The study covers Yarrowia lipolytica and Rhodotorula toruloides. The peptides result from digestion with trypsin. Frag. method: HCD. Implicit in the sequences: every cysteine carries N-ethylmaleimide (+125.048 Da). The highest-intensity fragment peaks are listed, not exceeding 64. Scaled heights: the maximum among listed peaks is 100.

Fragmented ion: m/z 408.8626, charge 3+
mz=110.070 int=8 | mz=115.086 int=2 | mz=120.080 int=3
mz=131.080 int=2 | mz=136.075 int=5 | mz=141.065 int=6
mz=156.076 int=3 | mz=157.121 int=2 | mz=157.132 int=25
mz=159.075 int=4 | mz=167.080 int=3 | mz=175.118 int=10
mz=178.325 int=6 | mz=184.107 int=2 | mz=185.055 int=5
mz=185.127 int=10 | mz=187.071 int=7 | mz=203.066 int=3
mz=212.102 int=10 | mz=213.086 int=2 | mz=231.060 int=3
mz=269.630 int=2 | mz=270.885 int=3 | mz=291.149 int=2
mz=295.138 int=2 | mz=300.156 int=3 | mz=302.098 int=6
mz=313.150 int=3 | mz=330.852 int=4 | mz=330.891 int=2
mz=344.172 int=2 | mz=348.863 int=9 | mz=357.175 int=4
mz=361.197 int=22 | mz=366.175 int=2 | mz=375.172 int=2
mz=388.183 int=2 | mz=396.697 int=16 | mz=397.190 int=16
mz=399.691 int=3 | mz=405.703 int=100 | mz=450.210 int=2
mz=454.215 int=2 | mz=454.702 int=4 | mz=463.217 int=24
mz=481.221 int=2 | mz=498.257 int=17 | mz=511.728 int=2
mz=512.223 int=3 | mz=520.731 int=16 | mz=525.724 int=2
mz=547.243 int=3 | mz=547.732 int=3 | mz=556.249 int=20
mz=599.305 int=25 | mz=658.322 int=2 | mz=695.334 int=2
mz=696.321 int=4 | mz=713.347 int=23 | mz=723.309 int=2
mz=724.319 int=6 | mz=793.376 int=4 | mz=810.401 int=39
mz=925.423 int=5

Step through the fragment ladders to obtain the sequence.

With a charge of 3+, the precursor at m/z 408.8626 amounts to 1223.566 Da as a neutral molecule.

y ladder (C-terminus first), start = water + proton (19.018):
y1 175.118: +156.100 = R
y2 361.197: +186.079 = W
y3 498.257: +137.060 = H
y4 599.305: +101.048 = T
y5 713.347: +114.042 = N
y6 810.401: +97.054 = P
y7 925.423: +115.022 = D
From the last y ion to the intact peptide (MH+): 299.15 = a gap that could be L/I + W

b ions in order from the N-terminus, measured from a proton (1.007):
b2 185.127: +184.120 = a gap that could be A + L/I
b3 300.156: +115.029 = D

Partial sequence: (184.120 Da)DDPNTHWR.

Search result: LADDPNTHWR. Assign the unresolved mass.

LA accounts for the 184.120 gap (calc. 184.121).
The peptide's calculated mass is 1223.568 Da.

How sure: 0.99
Assigned peaks: 110.070 imm H, 157.132 a2, 159.075 internal AD-28, 175.118 y1, 184.107 internal PN-28, 185.127 b2, 187.071 internal AD, 203.066 internal DD-28, 212.102 internal PN, 213.086 internal DP, 231.060 internal DD, 291.149 y4-18^2+, 295.138 internal PNT-18, 300.156 b3, 302.098 internal ADD, 313.150 internal PNT, 344.172 y2-17, 357.175 y5^2+, 361.197 y2, 396.697 y6-18^2+, 397.190 y6-17^2+, 405.703 y6^2+, 450.210 internal PNTH, 454.215 y7-18^2+, 454.702 y7-17^2+, 463.217 y7^2+, 498.257 y3, 511.728 y8-18^2+, 520.731 y8^2+, 547.243 y9-18^2+, 547.732 y9-17^2+, 556.249 y9^2+, 599.305 y4, 695.334 y5-18, 696.321 y5-17, 713.347 y5, 793.376 y6-17, 810.401 y6, 925.423 y7